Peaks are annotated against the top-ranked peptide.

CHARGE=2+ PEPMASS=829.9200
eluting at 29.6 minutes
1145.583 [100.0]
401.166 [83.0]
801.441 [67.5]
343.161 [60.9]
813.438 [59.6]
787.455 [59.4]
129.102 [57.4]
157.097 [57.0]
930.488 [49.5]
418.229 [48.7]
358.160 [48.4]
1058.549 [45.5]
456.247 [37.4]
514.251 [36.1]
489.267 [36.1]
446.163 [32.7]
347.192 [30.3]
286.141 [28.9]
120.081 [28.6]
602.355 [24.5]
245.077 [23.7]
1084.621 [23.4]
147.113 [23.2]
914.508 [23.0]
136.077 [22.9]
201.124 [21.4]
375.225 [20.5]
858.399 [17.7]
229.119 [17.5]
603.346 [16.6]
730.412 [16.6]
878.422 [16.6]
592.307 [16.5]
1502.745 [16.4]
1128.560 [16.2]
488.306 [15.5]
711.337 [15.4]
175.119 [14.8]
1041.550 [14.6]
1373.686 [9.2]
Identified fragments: 147.113 = y1; 347.192 = y3; 418.229 = y4; 489.267 = y5; 602.355 = y6; 730.412 = y7; 801.441 = y8; 930.488 = y9; 1058.549 = y10; 1145.583 = y11; 1373.686 = y13; 1502.745 = y14; 157.097 = b1; 286.141 = b2; 401.166 = b3; 514.251 = b4; 858.399 = b7; 1128.560 = y11-NH3; 711.337 = b6-H2O; 129.102 = a1; 201.124 = int(LS); 229.119 = int(DL); 245.077 = int(ED); 343.161 = int(AAAE); 358.160 = int(EDL)
Proposed peptide: [Carbamyl]-IEDLSQEAQLAAAEK (prob. 99%)
Modified residues: carbamylation on the N-terminus | Molecular formula: C69H115N19O28 | Calculated mass: 1657.8159 Da | Precursor error: +5.8 ppm | Protein's organism: Homo sapiens | Residues whose order the peaks leave open: A13-E14

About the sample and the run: Organism: Homo sapiens. Recorded for this sample: run type: fraction series; strain: HEK293; material: cells; fraction: 02. Proteolytic enzyme: trypsin. How were the ions fragmented? By HCD.